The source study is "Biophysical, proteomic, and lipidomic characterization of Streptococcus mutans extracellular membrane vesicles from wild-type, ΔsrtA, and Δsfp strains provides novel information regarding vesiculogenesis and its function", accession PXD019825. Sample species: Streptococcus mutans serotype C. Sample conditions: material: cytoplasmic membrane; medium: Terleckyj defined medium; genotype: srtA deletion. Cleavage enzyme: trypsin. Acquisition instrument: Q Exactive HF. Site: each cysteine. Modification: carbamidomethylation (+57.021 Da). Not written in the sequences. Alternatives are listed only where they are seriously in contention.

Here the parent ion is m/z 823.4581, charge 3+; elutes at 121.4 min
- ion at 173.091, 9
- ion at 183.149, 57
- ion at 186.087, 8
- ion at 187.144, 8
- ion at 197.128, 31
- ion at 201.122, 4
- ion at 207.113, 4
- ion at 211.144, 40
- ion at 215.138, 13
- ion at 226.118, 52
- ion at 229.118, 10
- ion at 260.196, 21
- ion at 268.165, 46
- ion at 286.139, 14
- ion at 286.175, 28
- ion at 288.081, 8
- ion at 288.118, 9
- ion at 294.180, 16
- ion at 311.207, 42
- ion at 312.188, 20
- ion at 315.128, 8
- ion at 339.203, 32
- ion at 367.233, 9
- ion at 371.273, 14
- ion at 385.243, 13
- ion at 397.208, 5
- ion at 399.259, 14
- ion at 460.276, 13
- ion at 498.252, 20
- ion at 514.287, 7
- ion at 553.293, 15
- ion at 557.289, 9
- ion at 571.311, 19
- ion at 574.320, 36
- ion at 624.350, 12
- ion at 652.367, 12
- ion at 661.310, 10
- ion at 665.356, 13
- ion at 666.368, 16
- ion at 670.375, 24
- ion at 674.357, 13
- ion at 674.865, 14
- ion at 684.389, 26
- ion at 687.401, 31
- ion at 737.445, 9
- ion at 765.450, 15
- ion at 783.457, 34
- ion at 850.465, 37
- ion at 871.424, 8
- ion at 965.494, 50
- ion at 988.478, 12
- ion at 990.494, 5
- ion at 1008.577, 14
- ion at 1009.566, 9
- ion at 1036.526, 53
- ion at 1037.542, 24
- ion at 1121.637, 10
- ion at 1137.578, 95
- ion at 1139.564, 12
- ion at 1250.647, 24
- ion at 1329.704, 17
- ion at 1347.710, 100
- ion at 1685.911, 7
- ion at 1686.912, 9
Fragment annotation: 260.196 -> y2 +LK | 460.276 -> y4 +AE | 574.320 -> y5 +N | 687.401 -> y6 +I | 850.465 -> y7 +Y | 965.494 -> y8 +D | 1036.526 -> y9 +A | 1137.578 -> y10 +T | 1250.647 -> y11 +L | 1347.710 -> y12 +P | 674.357 -> y12^2 | 1685.911 -> y16 | 215.138 -> b2 +LT | 286.175 -> b3 +A | 399.259 -> b4 +I | 684.389 -> b7 +VEG | 783.457 -> b8 +V | 1008.577 -> b11 +PAG | 557.289 -> y5-NH3 | 670.375 -> y6-NH3 | 1329.704 -> y12-H2O | 665.356 -> y12-H2O^2 | 197.128 -> b2-H2O | 268.165 -> b3-H2O | 765.450 -> b8-H2O | 187.144 -> a2 | 173.091 -> internal TA | 183.149 -> internal LP-CO | 186.087 -> internal NA | 201.122 -> internal VE-CO | 211.144 -> internal LP | 226.118 -> internal PAG | 229.118 -> internal VE | 286.139 -> internal VEG | 288.118 -> internal TAD | 315.128 -> internal NAE | 339.203 -> internal PAGL | 385.243 -> internal TAIV | 498.252 -> internal PLTAD | 674.865 -> y12^2+i | 1686.912 -> y16+i
Sequence: LTAIVEGVPAGLPLTADYINAELK - almost certain, 99%
Mods: none; Chemical formula: C113H186N26O35; Precursor error: -2.0 ppm; Intensity explained: 78%; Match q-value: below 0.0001; Protein: Chorismate synthase (aroC, A0AAX1K596); Taxon: Streptococcus mutans; Neutral mass: 2467.352 Da; Residues the ladder does not order: L1-T2, V5-G7, P9-G11, A21-E22, L23-K24